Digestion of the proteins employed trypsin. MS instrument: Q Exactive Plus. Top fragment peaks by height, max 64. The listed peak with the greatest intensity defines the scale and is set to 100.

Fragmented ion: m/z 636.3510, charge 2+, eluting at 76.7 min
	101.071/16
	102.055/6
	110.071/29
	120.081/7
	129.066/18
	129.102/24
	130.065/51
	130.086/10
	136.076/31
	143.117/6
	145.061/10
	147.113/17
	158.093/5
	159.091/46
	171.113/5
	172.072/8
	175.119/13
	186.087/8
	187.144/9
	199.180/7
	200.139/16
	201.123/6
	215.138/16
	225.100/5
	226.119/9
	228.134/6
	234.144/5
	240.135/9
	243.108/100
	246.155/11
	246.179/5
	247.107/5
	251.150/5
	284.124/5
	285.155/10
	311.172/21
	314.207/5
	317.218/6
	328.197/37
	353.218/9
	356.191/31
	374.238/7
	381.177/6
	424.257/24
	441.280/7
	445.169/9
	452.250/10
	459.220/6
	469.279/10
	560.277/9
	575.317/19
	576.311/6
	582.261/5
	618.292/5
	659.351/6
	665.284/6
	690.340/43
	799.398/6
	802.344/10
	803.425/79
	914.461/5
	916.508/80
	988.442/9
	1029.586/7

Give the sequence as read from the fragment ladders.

At charge 2+, a precursor m/z of 636.3510 gives a neutral mass of 1270.687 Da.

From the C-terminus, the y series, with water plus one proton (19.018) as its origin:
y1 147.113: +128.095 = K
y2 246.179: +99.066 = V
y3 317.218: +71.039 = A
y4 374.238: +57.020 = G
y6 575.317: +201.079 = maybe N + S; order not shown
y7 690.340: +115.023 = D
y8 803.425: +113.085 = L/I
y9 916.508: +113.083 = L/I
y10 1029.586: +113.078 = L/I
Step from the last y ion to MH+: 242.11 = maybe E + L/I, or N + Q; order not shown

b series from the N-terminal end, starting value H+ (1.007):
b ion 129.066: +128.059 = maybe Q, or A + G; order not shown
b ion 243.108: +114.042 = N
b ion 356.191: +113.083 = L/I
b ion 469.279: +113.088 = L/I

From these steps alone: [128.059]NLLLD[201.079]GAVK. Read L as L or I.

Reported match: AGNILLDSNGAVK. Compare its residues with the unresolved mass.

128.059 = AG (calculated 128.059)
201.079 = SN (calculated 201.075)
Calculated mass 1270.688 Da; observed 1270.687 Da.

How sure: 99%
Peaks accounted for: 147.113 is y1, 246.179 is y2, 317.218 is y3, 374.238 is y4, 575.317 is y6, 690.340 is y7, 803.425 is y8, 916.508 is y9, 1029.586 is y10, 129.066 is b2, 243.108 is b3, 356.191 is b4, 469.279 is b5, 129.102 is y1-H2O, 130.086 is y1-NH3, 225.100 is b3-H2O, 452.250 is b5-NH3, 101.071 is a2, 328.197 is a4, 441.280 is a5, 143.117 is int AV-CO, 171.113 is int AV, 172.072 is int GN, 200.139 is int NI-CO, 228.134 is int NI, 285.155 is int GNI